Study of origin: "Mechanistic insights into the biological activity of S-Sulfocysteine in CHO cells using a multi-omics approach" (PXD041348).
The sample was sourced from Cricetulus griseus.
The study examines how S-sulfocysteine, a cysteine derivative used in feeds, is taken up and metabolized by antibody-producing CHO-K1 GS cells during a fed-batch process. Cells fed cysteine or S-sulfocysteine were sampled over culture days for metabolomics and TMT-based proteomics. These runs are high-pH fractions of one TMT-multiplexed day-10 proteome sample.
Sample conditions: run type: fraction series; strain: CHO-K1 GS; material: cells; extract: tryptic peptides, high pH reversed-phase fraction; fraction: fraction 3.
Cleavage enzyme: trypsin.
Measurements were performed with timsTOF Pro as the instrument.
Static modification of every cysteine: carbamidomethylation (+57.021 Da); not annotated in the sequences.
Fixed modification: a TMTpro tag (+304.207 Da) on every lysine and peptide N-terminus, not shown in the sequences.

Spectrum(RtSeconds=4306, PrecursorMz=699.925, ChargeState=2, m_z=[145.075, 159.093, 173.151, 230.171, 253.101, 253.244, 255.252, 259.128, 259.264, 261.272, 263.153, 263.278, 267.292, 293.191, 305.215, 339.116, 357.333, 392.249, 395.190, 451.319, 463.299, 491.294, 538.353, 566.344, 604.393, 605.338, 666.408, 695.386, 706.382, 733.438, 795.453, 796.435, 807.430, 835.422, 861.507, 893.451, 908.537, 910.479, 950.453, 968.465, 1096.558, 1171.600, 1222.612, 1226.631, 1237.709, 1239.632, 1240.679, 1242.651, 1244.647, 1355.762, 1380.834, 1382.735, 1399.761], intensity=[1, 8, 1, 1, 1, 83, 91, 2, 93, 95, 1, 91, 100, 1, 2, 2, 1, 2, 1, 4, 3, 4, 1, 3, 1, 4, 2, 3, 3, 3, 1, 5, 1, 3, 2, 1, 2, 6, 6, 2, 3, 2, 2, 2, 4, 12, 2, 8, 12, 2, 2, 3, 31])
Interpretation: SVLEQSK
Chance of being right: 90%
Modifications: only the fixed ones; Formula: C49[13C]14H109N11[15N]4O19; Calculated mass: 1397.8375 Da; Intensity explained: 3%; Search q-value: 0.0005; Measured neutral mass: 1397.835 Da
Fragment ions: 451.32 y_1; 733.44 b_4; 666.41 y_3; 305.22 whole tag; 861.51 b_5; 908.54 y_5; 392.25 b_1; 795.45 y_4; 538.35 y_2; 604.39 b_3